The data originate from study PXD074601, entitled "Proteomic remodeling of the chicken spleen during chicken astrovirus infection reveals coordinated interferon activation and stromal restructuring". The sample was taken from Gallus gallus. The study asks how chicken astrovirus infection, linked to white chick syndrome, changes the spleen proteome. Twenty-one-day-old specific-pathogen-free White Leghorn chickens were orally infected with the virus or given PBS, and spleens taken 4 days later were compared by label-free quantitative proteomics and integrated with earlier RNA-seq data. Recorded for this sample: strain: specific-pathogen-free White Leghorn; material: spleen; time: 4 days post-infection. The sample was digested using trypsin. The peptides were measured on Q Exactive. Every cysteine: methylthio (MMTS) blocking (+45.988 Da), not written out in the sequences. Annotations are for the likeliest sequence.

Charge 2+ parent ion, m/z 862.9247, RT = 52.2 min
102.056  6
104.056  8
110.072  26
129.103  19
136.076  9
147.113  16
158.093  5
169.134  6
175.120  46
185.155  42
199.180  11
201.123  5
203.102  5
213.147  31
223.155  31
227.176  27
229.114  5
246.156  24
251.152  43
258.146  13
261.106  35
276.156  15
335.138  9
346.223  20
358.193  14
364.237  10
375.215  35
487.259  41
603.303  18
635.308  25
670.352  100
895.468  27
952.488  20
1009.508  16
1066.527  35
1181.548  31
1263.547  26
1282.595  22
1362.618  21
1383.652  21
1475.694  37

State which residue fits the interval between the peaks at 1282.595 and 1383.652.
The spacing comes out at 101.057. That corresponds to threonine (T), residue mass 101.048.

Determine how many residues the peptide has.
Length: 17 residues.

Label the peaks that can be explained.
175.120 y1, 670.352 y6, 895.468 y8, 952.488 y9, 1009.508 y10, 1066.527 y11, 1181.548 y12, 1282.595 y13, 1383.652 y14, 158.093 y1-17, 102.056 E immonium

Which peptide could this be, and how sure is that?
LVETTDGGGPQPPDSVR
Confidence: 99%
Likely co-fragmented peptide: HLLVSNTGGDGEEIER (2+, m/z 863.43): 251.152 b2, 364.237 b3, 1263.547 y12, 1362.618 y13, 1475.694 y14